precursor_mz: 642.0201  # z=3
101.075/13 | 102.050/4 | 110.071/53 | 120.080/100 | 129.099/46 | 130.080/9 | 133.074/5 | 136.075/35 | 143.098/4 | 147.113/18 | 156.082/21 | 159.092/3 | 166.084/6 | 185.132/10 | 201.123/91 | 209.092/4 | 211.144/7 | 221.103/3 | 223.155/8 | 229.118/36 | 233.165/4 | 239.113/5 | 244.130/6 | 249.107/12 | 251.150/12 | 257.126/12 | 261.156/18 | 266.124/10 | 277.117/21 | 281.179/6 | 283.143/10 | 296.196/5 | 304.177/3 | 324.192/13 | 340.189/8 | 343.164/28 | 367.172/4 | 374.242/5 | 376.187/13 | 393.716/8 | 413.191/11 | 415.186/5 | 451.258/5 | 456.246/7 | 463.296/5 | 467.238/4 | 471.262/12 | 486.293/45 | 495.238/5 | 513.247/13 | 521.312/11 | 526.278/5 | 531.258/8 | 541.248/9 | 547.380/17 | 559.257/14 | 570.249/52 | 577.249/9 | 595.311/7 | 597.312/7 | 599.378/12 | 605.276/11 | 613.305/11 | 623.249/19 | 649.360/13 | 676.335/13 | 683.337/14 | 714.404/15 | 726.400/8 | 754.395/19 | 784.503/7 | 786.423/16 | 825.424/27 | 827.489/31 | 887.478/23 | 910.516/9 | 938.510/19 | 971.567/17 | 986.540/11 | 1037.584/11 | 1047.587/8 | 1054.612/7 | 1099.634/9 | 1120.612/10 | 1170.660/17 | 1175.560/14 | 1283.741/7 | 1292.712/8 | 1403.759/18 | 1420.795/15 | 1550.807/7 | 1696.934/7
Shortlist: {"DLFQHLALVTHQFLNK": 0.99}
Modifications: none
Mass error: +0.9 ppm
Explained intensity: 48%
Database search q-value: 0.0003
Residues the ladder does not order: D1-L2
Ions assigned:
- 110.071: imm H
- 120.080: imm F
- 147.113: y1
- 201.123: a2
- 221.103: int(TH-H2O)
- 223.155: int(HL-CO)
- 229.118: b2
- 239.113: int(TH)
- 244.130: y2-NH3
- 251.150: int(HL)
- 261.156: y2
- 266.124: int(QH)
- 367.172: int(THQ)
- 374.242: y3
- 376.187: b3
- 393.716: y6++
- 413.191: int(FQH)
- 521.312: y4
- 526.278: int(LFQH)
- 649.360: y5
- 754.395: b6
- 786.423: y6
- 825.424: b7
- 887.478: y7
- 910.516: a8
- 938.510: b8
- 986.540: y8
- 1037.584: b9
- 1099.634: y9
- 1120.612: b10-H2O
- 1170.660: y10
- 1283.741: y11
- 1403.759: b12
- 1420.795: y12
- 1550.807: b13

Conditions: Proteolysis: trypsin.